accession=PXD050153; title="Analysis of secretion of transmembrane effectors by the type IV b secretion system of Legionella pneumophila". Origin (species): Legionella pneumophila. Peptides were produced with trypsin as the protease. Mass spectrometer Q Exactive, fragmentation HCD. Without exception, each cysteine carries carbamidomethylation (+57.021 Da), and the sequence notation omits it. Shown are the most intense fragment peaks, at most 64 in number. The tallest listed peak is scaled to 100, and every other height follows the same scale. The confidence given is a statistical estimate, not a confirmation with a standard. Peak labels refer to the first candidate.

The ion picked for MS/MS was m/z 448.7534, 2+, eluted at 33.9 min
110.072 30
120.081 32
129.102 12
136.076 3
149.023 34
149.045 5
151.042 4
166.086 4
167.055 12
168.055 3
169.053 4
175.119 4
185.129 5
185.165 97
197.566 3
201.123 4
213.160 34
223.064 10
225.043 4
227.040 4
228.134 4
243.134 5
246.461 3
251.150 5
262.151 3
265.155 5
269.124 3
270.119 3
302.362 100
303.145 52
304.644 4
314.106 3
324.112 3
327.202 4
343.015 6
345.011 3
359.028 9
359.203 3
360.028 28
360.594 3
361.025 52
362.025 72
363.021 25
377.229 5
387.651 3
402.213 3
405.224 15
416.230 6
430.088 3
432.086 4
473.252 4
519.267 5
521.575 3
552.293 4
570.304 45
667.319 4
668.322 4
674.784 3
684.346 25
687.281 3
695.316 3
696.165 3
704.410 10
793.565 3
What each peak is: 166.086 = y1 +F; 303.145 = y2 +H; 416.230 = y3 +L; 473.252 = y4 +G; 570.304 = y5 +P; 684.346 = y6 +N; 213.160 = b2 +VL; 327.202 = b3 +N; 667.319 = y6-NH3; 185.165 = a2; 269.124 = NPG internal; 405.224 = PGLH internal; 110.072 = imm(H); 120.081 = imm(F)
Suggested sequence: VLNPGLHF (confidence 99%)
Modified residues: none; Calculated monoisotopic mass: 895.4916 Da; Precursor mass error: +0.7 ppm; Intensity explained: 41%; Backbone bonds with an ion: 6 of 7